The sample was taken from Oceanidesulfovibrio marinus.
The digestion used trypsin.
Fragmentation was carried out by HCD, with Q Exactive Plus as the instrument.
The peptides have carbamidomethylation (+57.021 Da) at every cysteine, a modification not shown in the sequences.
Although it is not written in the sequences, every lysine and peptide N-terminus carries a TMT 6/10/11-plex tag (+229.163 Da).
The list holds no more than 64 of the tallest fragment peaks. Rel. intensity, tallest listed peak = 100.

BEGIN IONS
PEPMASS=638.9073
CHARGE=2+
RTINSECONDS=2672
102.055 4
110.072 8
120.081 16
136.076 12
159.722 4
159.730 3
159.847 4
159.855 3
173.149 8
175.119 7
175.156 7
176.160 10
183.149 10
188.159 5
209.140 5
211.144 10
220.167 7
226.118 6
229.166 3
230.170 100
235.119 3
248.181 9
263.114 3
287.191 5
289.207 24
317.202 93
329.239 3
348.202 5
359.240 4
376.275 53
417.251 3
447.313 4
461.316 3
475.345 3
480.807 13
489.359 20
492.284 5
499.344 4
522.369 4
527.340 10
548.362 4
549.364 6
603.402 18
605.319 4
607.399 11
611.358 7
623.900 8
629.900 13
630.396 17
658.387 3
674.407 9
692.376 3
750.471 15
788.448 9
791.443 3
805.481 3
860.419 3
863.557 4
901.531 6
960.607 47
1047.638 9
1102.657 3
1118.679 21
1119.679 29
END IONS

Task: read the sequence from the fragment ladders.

The precursor appears at m/z 638.9073 with charge 2+; its neutral mass is 1275.800 Da.

y series (read from the C-terminus; start 19.018, water plus a proton):
y1 376.275: +357.257 = K(+229.16)
y2 489.359: +113.084 = L/I
y3 603.402: +114.043 = N
y4 750.471: +147.069 = F
y5 863.557: +113.086 = L/I
y6 960.607: +97.050 = P
How far from the last y ion to MH+? 316.20 = S with the terminal +229.16

Here is the b series, read from the N-terminus and starting from a proton (1.007):
b1 317.202: +316.195 = S with the terminal +229.16
b3 527.340: +210.138 = a gap that may be L/I + P (this step gives no order)
b4 674.407: +147.067 = F
b5 788.448: +114.041 = N
b6 901.531: +113.083 = L/I
Beyond the last b ion, up to the whole peptide (MH+, less water): 357.27 = K(+229.16)

The matching sequence is SPLFNLK, which has a calculated mass of 1275.796 Da. Caveat: nothing in these steps tells L from I.

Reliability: 99%
Identified fragments:
whole tag	230.170
b1	317.202
y1	376.275
y6	960.607
a1	289.207
y2	489.359
y3	603.402
precursor-NH3^2+	630.396
Imm-F	120.081
y4	750.471
precursor-H2O^2+	629.900
y6^2+	480.807
b3	527.340
internal PL-CO	183.149
internal PL	211.144
b5	788.448
b4	674.407
b6	901.531
a3	499.344
y5	863.557